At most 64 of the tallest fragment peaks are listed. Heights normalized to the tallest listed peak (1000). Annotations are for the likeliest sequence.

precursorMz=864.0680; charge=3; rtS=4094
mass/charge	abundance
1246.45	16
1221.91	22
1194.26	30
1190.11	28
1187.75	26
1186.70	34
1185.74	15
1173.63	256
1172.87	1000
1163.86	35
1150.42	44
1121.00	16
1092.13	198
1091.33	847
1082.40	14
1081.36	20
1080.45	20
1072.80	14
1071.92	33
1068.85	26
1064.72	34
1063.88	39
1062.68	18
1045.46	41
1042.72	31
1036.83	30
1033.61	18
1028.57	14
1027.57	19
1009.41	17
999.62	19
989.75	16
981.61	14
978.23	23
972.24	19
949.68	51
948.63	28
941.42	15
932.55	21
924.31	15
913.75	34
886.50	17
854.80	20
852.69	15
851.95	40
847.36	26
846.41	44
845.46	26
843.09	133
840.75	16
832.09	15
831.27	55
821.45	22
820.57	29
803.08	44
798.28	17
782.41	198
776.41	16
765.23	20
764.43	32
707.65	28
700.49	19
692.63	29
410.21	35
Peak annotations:
410.21 b3
782.41 y19^3+
978.23 y16^2+
1042.72 y17^2+
1091.33 y18^2+
1172.87 y19^2+
Peptide candidates:
* VM(ox)YPEEFEDLDLEKEGNEIFK (highly likely, 90%)
Modifications: oxidation on M2
Elemental formula: C116H172N24O41S
Precursor mass error: -0.4 ppm
Intensity explained: 52%
Backbone bonds with an ion: 4 of 20
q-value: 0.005
Stretches of unproven order: V1-M2, E6-K21

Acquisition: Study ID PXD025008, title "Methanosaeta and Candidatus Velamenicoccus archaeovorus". The sample: run type: fraction series; organism: Methanosaeta and Candidatus Velamenicoccus archaeovorus (enrichment culture); material: cells; medium: methanogenic medium with limonene as carbon source; fraction: gel slice 10. Protease for the digest: trypsin. Instrument: LTQ Orbitrap Velos, CID. MS2 resolution: low (0.5 m/z tolerance).